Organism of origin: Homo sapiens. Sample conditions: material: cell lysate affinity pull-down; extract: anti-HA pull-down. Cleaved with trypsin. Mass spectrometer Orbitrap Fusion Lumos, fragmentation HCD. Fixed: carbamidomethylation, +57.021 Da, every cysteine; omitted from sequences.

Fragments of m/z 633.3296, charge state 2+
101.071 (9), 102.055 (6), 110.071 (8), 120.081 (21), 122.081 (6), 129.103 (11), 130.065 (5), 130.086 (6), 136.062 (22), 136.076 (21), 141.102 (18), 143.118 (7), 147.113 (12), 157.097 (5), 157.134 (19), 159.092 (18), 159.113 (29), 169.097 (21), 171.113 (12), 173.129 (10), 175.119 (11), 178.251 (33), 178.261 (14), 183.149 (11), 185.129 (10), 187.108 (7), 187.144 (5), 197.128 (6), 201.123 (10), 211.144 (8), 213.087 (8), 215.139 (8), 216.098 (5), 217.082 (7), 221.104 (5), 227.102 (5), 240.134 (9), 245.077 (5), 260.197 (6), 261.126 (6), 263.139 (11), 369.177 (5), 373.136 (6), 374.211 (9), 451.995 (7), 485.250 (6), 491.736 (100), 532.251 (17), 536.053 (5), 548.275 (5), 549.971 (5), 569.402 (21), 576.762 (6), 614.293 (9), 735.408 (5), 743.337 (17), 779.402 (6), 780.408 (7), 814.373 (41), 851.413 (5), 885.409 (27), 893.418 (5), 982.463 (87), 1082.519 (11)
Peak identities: y1 +R (175.119); y3 +YF (485.250); y4 +E (614.293); y5 +E (743.337); y6 +A (814.373); y7 +A (885.409); y8 +P (982.463); y8(2+) (491.736); y9(2+) +I (548.275); b2 +LG (171.113); a2 (143.118); int. PA-CO (141.102); int. PA (169.097); int. IP-CO (183.149); int. IP (211.144); int. PAA (240.134); int. PAAE (369.177); immonium E (102.055); immonium F (120.081); immonium Y (136.076)
Shortlist:
1. LGIPAAEEYFR: 99%
Modified residues: none
Formula: C59H88N14O17
Mass error: -0.4 ppm
Explained intensity: 51%
Bonds covered: 8 of 10
Source protein: Acyl-CoA dehydrogenase family member 10 (ACAD10, Q6JQN1)
Residues: 523-533
Protein's organism: Homo sapiens
Cleavage: one end was not made by the enzyme
Stretches of unproven order: L1-G2, Y9-F10